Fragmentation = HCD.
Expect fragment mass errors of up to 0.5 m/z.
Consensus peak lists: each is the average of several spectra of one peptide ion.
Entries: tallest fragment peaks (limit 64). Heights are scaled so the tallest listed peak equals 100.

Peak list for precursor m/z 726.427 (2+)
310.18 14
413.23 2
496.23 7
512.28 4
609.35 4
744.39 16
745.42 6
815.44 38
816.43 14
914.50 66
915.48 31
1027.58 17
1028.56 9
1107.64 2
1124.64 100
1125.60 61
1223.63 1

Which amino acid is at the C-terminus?
Arginine, written R.

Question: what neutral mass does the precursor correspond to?
1450.839 Da. Working: subtract the proton mass 1.00728 from the m/z, then multiply by 2.

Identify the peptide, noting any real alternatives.
DLVPIVADLLVER
Assignment confidence: secure
Runners-up: none

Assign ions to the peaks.
1124.64 (y10) | 914.50 (y8) | 1125.60 (y10 isotope) | 815.44 (y7) | 915.48 (y8 isotope) | 1027.58 (y9) | 744.39 (y6) | 310.18 (b3-H2O) | 816.43 (y7 isotope) | 1028.56 (y9 isotope) | 745.42 (y6 isotope) | 609.35 (a6) | 1107.64 (y10-NH3) | 1223.63 (y11)

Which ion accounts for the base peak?
The ion observed at m/z 1124.64 is y10. It represents the last 10 residues (PIVADLLVER), charge 1+.

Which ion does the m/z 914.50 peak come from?
The annotation at m/z 914.50 is y8, which stands for the last 8 residues (VADLLVER), charge 1+.